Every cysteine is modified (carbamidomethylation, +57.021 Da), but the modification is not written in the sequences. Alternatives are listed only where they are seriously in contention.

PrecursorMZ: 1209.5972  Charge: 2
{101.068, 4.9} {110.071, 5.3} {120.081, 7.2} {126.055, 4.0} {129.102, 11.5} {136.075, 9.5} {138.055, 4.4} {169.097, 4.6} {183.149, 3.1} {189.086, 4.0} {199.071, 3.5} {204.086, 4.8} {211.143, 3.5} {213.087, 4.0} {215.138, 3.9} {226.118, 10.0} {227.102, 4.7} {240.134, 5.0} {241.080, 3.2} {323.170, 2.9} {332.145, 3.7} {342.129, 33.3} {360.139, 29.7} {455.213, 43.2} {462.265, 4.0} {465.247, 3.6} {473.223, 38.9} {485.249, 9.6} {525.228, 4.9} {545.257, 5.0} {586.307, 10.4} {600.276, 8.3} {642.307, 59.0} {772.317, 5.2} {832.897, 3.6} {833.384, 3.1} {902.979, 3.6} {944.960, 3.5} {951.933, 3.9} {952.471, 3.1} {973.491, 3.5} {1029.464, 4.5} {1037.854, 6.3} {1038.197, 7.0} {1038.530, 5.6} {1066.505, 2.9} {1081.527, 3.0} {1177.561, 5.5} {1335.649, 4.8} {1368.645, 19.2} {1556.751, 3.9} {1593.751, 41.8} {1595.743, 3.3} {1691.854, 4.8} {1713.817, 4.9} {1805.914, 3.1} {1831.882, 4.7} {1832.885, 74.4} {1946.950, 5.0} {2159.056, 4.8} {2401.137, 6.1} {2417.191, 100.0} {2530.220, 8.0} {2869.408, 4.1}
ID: [Acetyl]-TDTLLPAAPQPLEKEGDDYFR (prob. 0.99)
Modifications: acetylation on the N-terminus
Mass error: +2.0 ppm
Backbone bonds with an ion: 10 of 20
Species: Mus musculus
Neutral mass: 2417.180 Da
Order taken from the database: T1-T3, P6-A7, P9-Q10, P11-E13, K14-E15, G16-D17, Y19-R21
Fragment annotation: Imm-F at 120.081, Imm-Y at 136.075, internal PA at 169.097, internal LP-28 at 183.149, internal LP at 211.143, internal TL at 215.138, internal PQ at 226.118, internal PAA at 240.134, b2-18 at 241.080, internal PQP at 323.170, a3 at 332.145, b3-18 at 342.129, b3 at 360.139, b4-18 at 455.213, internal PAAPQ at 465.247, b4 at 473.223, y3 at 485.249, b5 at 586.307, y4 at 600.276, y6 at 772.317, y14^2+ at 832.897, y17^2+ at 973.491, y8 at 1029.464, y11 at 1368.645, y13 at 1593.751, y16 at 1832.885

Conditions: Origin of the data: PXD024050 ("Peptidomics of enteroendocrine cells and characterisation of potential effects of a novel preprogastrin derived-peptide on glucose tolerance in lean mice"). Species: Mus musculus. Protease treatment was omitted before the peptides were measured. The peptides were measured on Q Exactive.